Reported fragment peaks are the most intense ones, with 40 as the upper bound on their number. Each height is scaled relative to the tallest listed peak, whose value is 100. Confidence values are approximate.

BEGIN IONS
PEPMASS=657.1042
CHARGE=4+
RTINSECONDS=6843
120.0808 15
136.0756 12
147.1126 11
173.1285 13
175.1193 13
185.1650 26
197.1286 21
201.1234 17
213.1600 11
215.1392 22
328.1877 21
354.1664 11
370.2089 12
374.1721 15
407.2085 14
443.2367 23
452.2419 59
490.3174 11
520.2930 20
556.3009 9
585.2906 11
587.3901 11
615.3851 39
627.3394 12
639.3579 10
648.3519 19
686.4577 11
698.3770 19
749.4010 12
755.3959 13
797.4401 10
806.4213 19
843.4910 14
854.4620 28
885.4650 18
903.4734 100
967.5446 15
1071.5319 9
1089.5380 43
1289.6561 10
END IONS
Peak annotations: 173.1285 is int(SI-CO), 175.1193 is y1, 185.1650 is a2, 197.1286 is int(LT-H2O), 201.1234 is int(SI), 213.1600 is b2, 215.1392 is int(LT), 328.1877 is b3, 370.2089 is int(VAAQ), 407.2085 is y3, 443.2367 is y8-H2O++, 452.2419 is y8++, 520.2930 is y4, 627.3394 is b6, 648.3519 is y5, 698.3770 is b7, 749.4010 is y6, 797.4401 is b8, 806.4213 is y7, 854.4620 is b9, 885.4650 is y8-H2O, 903.4734 is y8, 967.5446 is b10, 1071.5319 is y10-H2O, 1089.5380 is y10, 1289.6561 is y12
Possible identities:
* LVDIGEAVGIVAAQSIGEPGTQLTMR, 0.99
Molecular formula: C113H193N31O38S | Precursor mass error: +1.3 ppm | Intensity explained: 75% | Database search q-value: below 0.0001 | Neutral mass: 2624.388 Da | Order not fixed by the main ion series: L1-V2, I4-E6, V11-Q14, S15-I16, G17-E18, T24-M25

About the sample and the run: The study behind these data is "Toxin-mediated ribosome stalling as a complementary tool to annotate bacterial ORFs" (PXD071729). The sample originates from Mycobacterium tuberculosis H37Rv. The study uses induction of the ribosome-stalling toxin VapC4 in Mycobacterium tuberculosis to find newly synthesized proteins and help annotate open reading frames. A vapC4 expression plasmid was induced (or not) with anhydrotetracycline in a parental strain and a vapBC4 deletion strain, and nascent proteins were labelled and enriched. Protease used: trypsin. Analysis was carried out on Orbitrap Eclipse.